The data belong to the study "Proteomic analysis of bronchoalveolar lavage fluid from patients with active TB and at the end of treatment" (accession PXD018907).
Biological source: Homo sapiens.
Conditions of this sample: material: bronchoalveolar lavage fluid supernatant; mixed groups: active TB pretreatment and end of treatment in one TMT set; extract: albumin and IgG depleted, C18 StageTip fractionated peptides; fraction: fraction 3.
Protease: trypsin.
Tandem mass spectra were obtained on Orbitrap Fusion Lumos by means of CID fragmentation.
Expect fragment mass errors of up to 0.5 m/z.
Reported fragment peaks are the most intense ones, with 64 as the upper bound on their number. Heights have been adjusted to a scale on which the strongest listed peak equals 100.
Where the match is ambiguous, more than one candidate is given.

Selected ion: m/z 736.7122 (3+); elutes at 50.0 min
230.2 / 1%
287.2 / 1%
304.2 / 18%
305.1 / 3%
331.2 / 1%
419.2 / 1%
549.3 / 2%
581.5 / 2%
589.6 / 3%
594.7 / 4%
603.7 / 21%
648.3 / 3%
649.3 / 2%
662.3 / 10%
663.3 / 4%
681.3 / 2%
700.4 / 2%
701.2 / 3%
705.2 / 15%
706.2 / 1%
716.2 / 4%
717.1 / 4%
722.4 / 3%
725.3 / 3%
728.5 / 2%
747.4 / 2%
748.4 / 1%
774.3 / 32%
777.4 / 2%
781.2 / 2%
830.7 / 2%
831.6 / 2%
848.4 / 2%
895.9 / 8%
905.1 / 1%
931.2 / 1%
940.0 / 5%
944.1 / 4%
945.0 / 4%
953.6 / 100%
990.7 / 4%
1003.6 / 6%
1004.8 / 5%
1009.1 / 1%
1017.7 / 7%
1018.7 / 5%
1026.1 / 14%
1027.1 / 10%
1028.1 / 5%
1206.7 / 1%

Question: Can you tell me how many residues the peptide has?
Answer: 15 amino acid residues.

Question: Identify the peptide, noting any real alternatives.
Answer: [+229.1629]-TSMVVTK[+229.1629]PEDNEDER
Chance of being right: 0.99

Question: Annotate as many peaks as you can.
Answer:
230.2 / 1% none
287.2 / 1% none
304.2 / 18% y2
305.1 / 3% none
331.2 / 1% none
419.2 / 1% none
549.3 / 2% b3
581.5 / 2% none
589.6 / 3% none
594.7 / 4% none
603.7 / 21% b7^2+
648.3 / 3% b4
649.3 / 2% none
662.3 / 10% y5
663.3 / 4% y5 isotope
681.3 / 2% none
700.4 / 2% none
701.2 / 3% none
705.2 / 15% none
706.2 / 1% none
716.2 / 4% none
717.1 / 4% none
722.4 / 3% y10-H2O^2+
725.3 / 3% none
728.5 / 2% none
747.4 / 2% none
748.4 / 1% none
774.3 / 32% b10^2+
777.4 / 2% none
781.2 / 2% none
830.7 / 2% none
831.6 / 2% none
848.4 / 2% none
895.9 / 8% none
905.1 / 1% none
931.2 / 1% none
940.0 / 5% none
944.1 / 4% b13-H2O^2+
945.0 / 4% none
953.6 / 100% none
990.7 / 4% none
1003.6 / 6% y8
1004.8 / 5% none
1009.1 / 1% none
1017.7 / 7% b14^2+
1018.7 / 5% none
1026.1 / 14% none
1027.1 / 10% none
1028.1 / 5% none
1206.7 / 1% none

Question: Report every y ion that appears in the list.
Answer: y2, y5 and y8.

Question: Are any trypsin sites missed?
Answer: No.

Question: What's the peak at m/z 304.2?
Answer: At m/z 304.2 the ion is y2, which denotes the last 2 residues (ER), charge 1+.

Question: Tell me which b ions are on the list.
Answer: b3, b4, b7, b10 and b14.